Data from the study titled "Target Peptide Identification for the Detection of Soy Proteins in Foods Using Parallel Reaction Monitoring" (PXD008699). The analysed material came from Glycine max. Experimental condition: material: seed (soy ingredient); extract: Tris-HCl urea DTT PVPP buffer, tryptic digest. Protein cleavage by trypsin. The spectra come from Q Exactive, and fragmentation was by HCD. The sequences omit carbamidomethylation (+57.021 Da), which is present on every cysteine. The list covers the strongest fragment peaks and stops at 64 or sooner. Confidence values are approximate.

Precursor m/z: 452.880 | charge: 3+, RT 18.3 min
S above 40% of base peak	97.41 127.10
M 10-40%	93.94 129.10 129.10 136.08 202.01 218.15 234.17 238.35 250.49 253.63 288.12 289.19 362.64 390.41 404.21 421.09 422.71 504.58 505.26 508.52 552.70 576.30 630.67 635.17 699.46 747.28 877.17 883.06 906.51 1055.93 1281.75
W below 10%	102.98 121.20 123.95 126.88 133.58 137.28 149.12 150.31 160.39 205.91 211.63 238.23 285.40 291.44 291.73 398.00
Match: TKDYASDATDAAK (prob. 90%)
Formula: C56H89N15O24
Calculated monoisotopic mass: 1355.6205 Da
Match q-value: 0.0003
Observed mass: 1355.618 Da
Order taken from the database: T1-D7, A12-K13
Peak assignments: y_1-H2O = 129.10; Imm-Y = 136.08; y_2 = 218.15; y_3 = 289.19; y_4 = 404.21; y_5 = 505.26; y_6 = 576.30